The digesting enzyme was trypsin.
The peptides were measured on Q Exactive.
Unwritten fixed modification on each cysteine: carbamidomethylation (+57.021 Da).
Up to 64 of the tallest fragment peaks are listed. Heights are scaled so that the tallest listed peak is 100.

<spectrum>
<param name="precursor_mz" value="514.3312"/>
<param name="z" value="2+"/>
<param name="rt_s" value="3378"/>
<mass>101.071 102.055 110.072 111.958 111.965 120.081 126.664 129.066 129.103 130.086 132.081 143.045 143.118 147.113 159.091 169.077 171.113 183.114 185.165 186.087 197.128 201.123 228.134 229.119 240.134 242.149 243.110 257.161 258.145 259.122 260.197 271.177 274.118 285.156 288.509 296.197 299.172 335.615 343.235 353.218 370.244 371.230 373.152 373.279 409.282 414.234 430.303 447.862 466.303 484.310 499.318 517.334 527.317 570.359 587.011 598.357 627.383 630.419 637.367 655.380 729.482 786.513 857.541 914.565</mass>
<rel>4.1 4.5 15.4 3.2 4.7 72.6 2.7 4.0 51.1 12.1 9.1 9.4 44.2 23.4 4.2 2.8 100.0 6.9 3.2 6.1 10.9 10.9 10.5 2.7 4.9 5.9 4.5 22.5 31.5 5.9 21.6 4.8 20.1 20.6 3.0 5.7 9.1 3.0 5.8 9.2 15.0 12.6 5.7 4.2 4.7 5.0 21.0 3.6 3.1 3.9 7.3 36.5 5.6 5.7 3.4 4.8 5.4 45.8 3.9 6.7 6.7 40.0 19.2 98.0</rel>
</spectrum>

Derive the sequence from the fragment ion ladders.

At charge 2+, a precursor m/z of 514.3312 gives a neutral mass of 1026.648 Da.

From the C-terminus, the y series, with water plus one proton (19.018) as its origin:
y1 147.113: +128.095 = K
y2 260.197: +113.084 = L/I
y3 373.279: +113.082 = L/I
y4 430.303: +57.024 = G
y5 517.334: +87.031 = S
y6 630.419: +113.085 = L/I
y7 729.482: +99.063 = V
y8 786.513: +57.031 = G
y9 857.541: +71.028 = A
y10 914.565: +57.024 = G
From the end of the y ladder to the whole peptide (MH+): 113.09 = L/I

b-ion series, N-terminus onward, starting at 1.007 (a proton):
b2 171.113: +170.106 = possibly A + V, or G + L/I (order not shown)
b3 242.149: +71.036 = A
b4 299.172: +57.023 = G
b? 598.357: +299.185 = an open gap
b? 655.380: +57.023 = G
Taking water and the last b ion from MH+ leaves 354.26 = an open gap

With a calculated mass of 1026.644 Da, IGAGVLSGLLK is the matched peptide. The ladders do not distinguish L from I.

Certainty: 0.99
Ion assignments:
y(1): 147.113
y(2): 260.197
y(3): 373.279
y(4): 430.303
y(5): 517.334
y(6): 630.419
y(7): 729.482
y(8): 786.513
y(9): 857.541
y(10): 914.565
b(2): 171.113
b(3): 242.149
b(4): 299.172
b(7): 598.357
b(8): 655.380
y(1)-H2O: 129.103
y(1)-NH3: 130.086
y(5)-H2O: 499.318
b(8)-H2O: 637.367
a(2): 143.118
a(4): 271.177
a(7): 570.359
a(8): 627.383
int. GA-CO: 101.071
int. GA: 129.066
int. LS-H2O: 183.114
int. GAG: 186.087
int. LS: 201.123
int. AGV: 228.134
int. LSG-H2O: 240.134
int. LSG: 258.145
int. GAGV: 285.156
int. LSGL: 371.230